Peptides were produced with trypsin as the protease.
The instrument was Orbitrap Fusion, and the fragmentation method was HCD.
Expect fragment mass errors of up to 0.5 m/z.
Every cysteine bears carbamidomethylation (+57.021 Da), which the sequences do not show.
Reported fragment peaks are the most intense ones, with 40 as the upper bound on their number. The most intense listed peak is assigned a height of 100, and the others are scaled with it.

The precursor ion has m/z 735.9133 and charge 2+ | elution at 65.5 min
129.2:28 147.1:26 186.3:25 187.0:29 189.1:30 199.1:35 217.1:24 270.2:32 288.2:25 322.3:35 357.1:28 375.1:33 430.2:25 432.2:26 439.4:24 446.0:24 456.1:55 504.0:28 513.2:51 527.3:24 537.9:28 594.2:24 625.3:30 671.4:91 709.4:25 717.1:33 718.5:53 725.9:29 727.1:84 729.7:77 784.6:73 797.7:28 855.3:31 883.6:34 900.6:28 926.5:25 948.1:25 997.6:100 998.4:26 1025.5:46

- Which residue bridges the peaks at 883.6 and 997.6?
  The difference is 114.0, which corresponds to asparagine (N), residue mass 114.0.

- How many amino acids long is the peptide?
  A total of 15 residues.

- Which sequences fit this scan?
  DTASVNVLPAAAITK, 99%

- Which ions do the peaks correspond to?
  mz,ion
147.1,y1+
189.1,a2+
199.1,b2-H2O+
217.1,b2+
270.2,b3-H2O+
288.2,b3+
357.1,b4-H2O+
375.1,b4+
432.2,y4+
671.4,y7+
727.1,p-H2O++
784.6,y8+
883.6,y9+
997.6,y10+

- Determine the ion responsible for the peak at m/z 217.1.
  The ion b2+ gives the peak at m/z 217.1; it corresponds to the first 2 residues (DT), charge 1+.

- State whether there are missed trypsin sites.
  None.

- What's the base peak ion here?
  mz=997.6; ion=y10+; description=the last 10 residues (NVLPAAAITK), charge 1+